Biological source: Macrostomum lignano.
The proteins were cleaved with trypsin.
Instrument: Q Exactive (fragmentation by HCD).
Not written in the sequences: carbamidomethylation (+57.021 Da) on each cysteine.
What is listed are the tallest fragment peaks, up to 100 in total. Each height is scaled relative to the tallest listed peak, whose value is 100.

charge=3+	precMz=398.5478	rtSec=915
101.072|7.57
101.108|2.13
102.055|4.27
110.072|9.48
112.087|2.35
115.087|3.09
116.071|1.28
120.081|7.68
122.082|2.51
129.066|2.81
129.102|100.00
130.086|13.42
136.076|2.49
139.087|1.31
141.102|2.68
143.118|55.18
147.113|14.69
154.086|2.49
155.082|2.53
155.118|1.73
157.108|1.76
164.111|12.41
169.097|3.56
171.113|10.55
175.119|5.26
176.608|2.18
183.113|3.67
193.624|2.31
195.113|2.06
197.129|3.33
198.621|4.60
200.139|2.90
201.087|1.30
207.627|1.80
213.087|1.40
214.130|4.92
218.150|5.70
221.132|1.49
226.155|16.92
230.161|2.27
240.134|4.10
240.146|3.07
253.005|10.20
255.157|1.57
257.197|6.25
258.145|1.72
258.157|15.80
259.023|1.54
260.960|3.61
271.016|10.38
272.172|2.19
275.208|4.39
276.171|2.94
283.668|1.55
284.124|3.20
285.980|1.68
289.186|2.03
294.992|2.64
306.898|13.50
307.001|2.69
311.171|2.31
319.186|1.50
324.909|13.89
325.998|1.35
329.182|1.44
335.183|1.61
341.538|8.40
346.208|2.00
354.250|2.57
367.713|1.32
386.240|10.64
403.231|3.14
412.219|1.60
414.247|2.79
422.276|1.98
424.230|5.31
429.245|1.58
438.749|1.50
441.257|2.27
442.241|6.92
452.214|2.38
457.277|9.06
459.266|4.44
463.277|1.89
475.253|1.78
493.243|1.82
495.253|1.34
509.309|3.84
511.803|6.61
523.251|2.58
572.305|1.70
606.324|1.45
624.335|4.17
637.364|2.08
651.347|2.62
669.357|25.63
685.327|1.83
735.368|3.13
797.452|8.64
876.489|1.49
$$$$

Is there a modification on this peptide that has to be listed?
No.

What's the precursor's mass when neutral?
1192.622 Da, calculated as (m/z − 1.00728) × 3.

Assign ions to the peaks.
y1 at 147.113; y2 at 275.208; y3 at 422.276; y4 at 509.309; y4^2+ at 255.157; y5 at 624.335; b2 at 258.157; b4 at 442.241; b6 at 685.327; y1-18 at 129.102; y1-17 at 130.086; y2-18 at 257.197; y5-18 at 606.324; y6-17 at 735.368; b2-18 at 240.146; b4-18 at 424.230; a2 at 230.161; a4 at 414.247; imm Q at 101.072; imm K at 101.108; imm R-17 at 112.087; imm F at 120.081

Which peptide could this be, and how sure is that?
#1 RTPSQDSFKK [confident]
Apparently also in the isolation window: AVPKKPDAPAAK [z=3] - b2 at 171.113; y2 at 218.150; y3 at 289.186; y4 at 386.240; y5 at 457.277; y6 at 572.305; y7 at 669.357; y8 at 797.452